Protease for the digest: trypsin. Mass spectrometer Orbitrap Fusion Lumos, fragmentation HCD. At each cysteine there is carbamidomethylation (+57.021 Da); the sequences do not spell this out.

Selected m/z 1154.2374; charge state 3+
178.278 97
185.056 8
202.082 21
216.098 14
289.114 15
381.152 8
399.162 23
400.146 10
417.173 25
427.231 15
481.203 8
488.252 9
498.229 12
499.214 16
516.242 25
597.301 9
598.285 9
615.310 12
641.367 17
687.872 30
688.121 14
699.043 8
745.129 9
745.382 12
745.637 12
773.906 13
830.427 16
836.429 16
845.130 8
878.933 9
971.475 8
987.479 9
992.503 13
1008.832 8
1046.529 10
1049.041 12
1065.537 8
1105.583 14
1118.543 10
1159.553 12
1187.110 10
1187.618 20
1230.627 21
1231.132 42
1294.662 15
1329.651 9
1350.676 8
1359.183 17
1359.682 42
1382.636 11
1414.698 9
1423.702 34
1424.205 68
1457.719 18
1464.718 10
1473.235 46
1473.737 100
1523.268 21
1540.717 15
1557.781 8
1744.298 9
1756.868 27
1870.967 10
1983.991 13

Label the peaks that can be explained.
y5 641.37; y9 1159.55; y11 +AV 1329.65; y12 +Q 1457.72; y15 +AEV 1756.87; y15²⁺ 878.93; y17 +NI 1983.99; y17²⁺ 992.50; y18²⁺ +L 1049.04; y19²⁺ +L 1105.58; y20²⁺ +Y 1187.11; y21²⁺ +S 1230.63; y22²⁺ +Q 1294.66; y23²⁺ +E 1359.18; y24²⁺ +E 1423.70; y25²⁺ +V 1473.24; b2 +SN 202.08; b3 +S 289.11; b4 +Q 417.17; b5 +V 516.24; b6 +V 615.31; y23-NH3²⁺ 1350.68; y24-H2O²⁺ 1414.70; y25-NH3²⁺ 1464.72; b2-NH3 185.06; b4-H2O 399.16; b4-NH3 400.15; b5-H2O 498.23; b5-NH3 499.21; b6-H2O 597.30; b6-NH3 598.29; int SQ 216.10; y20²⁺+i 1187.62; y21²⁺+i 1231.13; y23²⁺+i 1359.68; y24²⁺+i 1424.21; y25²⁺+i 1473.74

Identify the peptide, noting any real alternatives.
SNSQVVEEQSYLLNIAEVQAVSRCDYFLAK
Est. probability: 99%
Other contenders: none